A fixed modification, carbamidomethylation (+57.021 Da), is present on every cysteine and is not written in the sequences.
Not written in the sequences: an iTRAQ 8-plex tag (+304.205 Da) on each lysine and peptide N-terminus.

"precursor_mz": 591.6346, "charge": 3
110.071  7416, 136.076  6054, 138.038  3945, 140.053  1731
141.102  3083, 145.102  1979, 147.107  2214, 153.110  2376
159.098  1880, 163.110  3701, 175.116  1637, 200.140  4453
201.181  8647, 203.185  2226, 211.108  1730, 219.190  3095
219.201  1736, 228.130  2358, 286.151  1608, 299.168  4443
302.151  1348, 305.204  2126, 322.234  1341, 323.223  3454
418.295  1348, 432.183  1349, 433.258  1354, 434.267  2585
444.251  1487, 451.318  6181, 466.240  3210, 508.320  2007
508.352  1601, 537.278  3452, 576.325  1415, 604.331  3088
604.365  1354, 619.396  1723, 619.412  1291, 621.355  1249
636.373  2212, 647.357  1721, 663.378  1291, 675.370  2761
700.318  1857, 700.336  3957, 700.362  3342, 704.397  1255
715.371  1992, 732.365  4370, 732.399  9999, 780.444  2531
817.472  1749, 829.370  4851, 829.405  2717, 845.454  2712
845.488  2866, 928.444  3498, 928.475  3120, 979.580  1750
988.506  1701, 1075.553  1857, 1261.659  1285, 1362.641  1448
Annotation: 175.116 -> y1; 466.240 -> y3; 537.278 -> y4; 700.336 -> y5; 829.370 -> y6; 928.444 -> y7; 433.258 -> b1; 604.331 -> b3; 675.370 -> b4; 732.399 -> b5; 845.488 -> b6; 286.151 -> y2-NH3; 715.371 -> b5-NH3; 576.325 -> a3; 704.397 -> a5; 817.472 -> a6; 136.076 -> immonium Y
Peptide call: QGNAGIVEYAYQR [99%]
Modified residues: only the fixed ones
Calculated monoisotopic mass: 1771.9160 Da
Error: -19.2 ppm
Matched intensity: 31%
Bonds covered: 10 of 12
Stretches of unproven order: G2-N3, Y11-Q12

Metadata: Sample organism: Arachis hypogaea. Sample conditions: run type: fraction series; material: shell; extract: high-pH reversed-phase peptide fraction; itraq channels: mixed treatment conditions. Digestion: trypsin. The measurements were made on TripleTOF 5600.